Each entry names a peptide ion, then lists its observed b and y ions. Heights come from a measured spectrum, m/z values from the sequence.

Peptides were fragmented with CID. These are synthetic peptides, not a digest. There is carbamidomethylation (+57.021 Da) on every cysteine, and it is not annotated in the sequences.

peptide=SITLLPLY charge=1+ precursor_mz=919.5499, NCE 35
295.165 <1>[y2+] 302.171 <3>[b3+]
392.218 <89>[y3+] 415.255 <21>[b4+]
505.302 <15>[y4+] 528.339 <100>[b5+]
618.386 <6>[y5+] 625.392 <14>[b6+]
719.434 <7>[y6+] 738.476 <52>[b7+]

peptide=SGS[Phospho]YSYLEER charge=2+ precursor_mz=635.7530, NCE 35
304.162 <63>[y2+] 312.059 <6>[b3+]
355.179 <3>[y5++] 398.695 <1>[y6++]
433.204 <79>[y3+] 480.227 <4>[y7++]
546.288 <80>[y4+] 562.154 <11>[b5+]
563.726 <9>[y8++] 592.237 <10>[y9++]
709.352 <77>[y5+] 725.218 <6>[b6+]
796.384 <100>[y6+] 838.302 <6>[b7+]
959.447 <26>[y7+] 967.344 <4>[b8+]
1096.387 <4>[b9+] 1126.445 <4>[y8+]

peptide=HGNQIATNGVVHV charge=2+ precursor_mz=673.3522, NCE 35
195.088 <5>[b2+] 255.145 <26>[y2+]
309.131 <4>[b3+] 311.159 <2>[b6++]
354.214 <13>[y3+] 437.189 <8>[b4+]
447.215 <5>[b9++] 453.282 <2>[y4+]
496.749 <6>[b10++] 510.303 <9>[y5+]
546.283 <2>[b11++] 550.273 <20>[b5+]
576.312 <1>[y11++] 604.823 <3>[y12++]
614.813 <100>[b12++] 621.310 <14>[b6+]
624.346 <42>[y6+] 722.358 <4>[b7+]
725.394 <12>[y7+] 796.431 <28>[y8+]
836.401 <6>[b8+] 893.422 <7>[b9+]
909.515 <14>[y9+] 992.491 <37>[b10+]
1037.574 <7>[y10+] 1091.559 <98>[b11+]
1151.617 <23>[y11+] 1208.638 <14>[y12+]

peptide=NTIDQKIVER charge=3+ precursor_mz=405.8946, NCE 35
175.119 <5>[y1+] 216.098 <14>[b2+]
258.661 <6>[y4++] 304.162 <5>[y2+]
322.708 <2>[y5++] 329.182 <3>[b3+]
386.737 <100>[y6++] 403.230 <2>[y3+]
444.209 <43>[b4+] 500.793 <82>[y8++]
516.314 <7>[y4+] 521.282 <2>[b9++]
551.317 <7>[y9++] 700.362 <1>[b6+]